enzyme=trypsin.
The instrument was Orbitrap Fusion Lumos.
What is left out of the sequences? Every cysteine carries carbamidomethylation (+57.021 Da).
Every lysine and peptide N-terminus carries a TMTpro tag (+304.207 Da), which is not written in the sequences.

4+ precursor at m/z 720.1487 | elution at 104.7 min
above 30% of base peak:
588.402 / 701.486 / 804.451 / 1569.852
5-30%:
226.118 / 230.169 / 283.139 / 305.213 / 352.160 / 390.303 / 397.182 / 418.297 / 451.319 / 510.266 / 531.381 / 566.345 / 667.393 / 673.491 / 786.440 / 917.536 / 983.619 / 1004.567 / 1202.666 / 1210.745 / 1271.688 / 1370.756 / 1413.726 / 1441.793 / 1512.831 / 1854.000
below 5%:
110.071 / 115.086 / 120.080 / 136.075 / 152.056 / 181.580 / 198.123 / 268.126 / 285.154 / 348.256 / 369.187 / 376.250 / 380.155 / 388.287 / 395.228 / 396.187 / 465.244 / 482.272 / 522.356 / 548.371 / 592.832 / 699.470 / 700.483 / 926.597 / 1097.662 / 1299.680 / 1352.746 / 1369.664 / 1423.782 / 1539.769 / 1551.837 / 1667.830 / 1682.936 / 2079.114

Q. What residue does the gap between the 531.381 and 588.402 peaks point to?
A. The difference is 57.021, which corresponds to glycine (G), residue mass 57.021.

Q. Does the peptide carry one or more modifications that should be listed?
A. Yes. To report: phosphorylation on S14.

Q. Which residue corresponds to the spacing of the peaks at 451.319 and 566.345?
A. The interval measures 115.026 and matches aspartate (D), residue mass 115.027.

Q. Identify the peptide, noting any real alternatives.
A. LLGLPQGNLGAAVS[+79.9663]PTSIHTDK
Estimated confidence: fairly high
Also possible: none found

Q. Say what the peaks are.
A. imm H 110.071, internal PQ-CO 198.123, internal PQ 226.118, internal PQG 283.139, internal GNL 285.154, cleaved tag 305.213, a1 390.303, internal PQGN 397.182, b1 418.297, y1 451.319, internal PQGNL 510.266, b2 531.381, y2 566.345, b3 588.402, y8-H2O²⁺ 592.832, y3 667.393, a4 673.491, b4 701.486, y4-H2O 786.440, y4 804.451, y5 917.536, b6 926.597, b7 983.619, y6 1004.567, b8 1097.662, y8 1202.666, b9 1210.745, y9-H3PO4 1271.688, y9 1369.664, y10-H3PO4 1370.756, y11-H3PO4 1441.793, y12-H3PO4 1512.831, y11 1539.769, y13-H3PO4 1569.852, y13 1667.830, y14-H3PO4 1682.936, y16-H3PO4 1854.000, y18-H3PO4 2079.114

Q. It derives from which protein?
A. Transcription factor SOX-5 (Sox5, P35710), residues 357 to 378.

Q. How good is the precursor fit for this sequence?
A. By calculation the m/z is 720.1487, which means an error of 0.0 ppm.